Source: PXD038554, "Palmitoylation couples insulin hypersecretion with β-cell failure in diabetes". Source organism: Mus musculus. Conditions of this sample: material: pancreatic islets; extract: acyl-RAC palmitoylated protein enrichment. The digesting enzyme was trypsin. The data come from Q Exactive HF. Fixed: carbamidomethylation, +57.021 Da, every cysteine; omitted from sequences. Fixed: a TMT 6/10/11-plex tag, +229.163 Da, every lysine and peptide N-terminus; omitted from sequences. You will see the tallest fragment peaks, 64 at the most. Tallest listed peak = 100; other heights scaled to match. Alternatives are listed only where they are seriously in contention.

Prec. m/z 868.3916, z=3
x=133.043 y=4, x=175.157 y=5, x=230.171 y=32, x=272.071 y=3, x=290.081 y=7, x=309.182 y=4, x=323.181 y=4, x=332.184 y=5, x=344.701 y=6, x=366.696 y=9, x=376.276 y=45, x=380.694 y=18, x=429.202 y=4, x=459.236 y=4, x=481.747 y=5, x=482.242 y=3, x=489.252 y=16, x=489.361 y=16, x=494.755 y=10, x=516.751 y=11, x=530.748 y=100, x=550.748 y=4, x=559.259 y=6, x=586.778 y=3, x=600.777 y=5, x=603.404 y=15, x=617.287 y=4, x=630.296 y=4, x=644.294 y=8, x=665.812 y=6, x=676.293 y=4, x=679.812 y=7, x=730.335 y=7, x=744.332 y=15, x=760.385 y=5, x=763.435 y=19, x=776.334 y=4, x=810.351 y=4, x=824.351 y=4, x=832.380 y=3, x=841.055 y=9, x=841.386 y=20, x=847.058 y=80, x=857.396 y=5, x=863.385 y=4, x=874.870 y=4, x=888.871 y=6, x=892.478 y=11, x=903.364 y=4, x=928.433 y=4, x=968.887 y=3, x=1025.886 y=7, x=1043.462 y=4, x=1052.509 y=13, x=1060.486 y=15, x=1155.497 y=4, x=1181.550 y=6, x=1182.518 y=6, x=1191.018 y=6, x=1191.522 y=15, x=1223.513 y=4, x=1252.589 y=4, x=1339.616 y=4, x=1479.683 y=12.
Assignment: GSDRDGGADGM[Oxidation]SAECECNIK
Probability: 99%
Chemical formula: C95[13C]8H169N29[15N]2O41S3
Monoisotopic mass: 2602.1463 Da
Bonds covered: 14 of 19
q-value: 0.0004
Precursor neutral mass: 2602.153 Da
Stretches of unproven order: G1-D3, G6-D9
Ion assignments: 376.276: y1, 489.361: y2, 603.404: y3, 763.435: y4, 892.478: y5, 1052.509: y6, 1181.550: y7, 1252.589: y8, 1339.616: y9, 489.252: b3, 323.181: b4^2+, 760.385: b5, 380.694: b5^2+, 1060.486: b9, 530.748: b9^2+, 559.259: b10^2+, 676.293: b12^2+, 776.334: b14^2+, 1479.683: y11-CH4SO, 857.396: b7-NH3, 429.202: b7-NH3^2+, 928.433: b8-NH3, 1043.462: b9-NH3, 550.748: b10-NH3^2+, 847.058: p-CH4SO^3+, 272.071: int(EC-H2O), 290.081: int(EC), 133.043: imm C(cam), 230.171: whole tag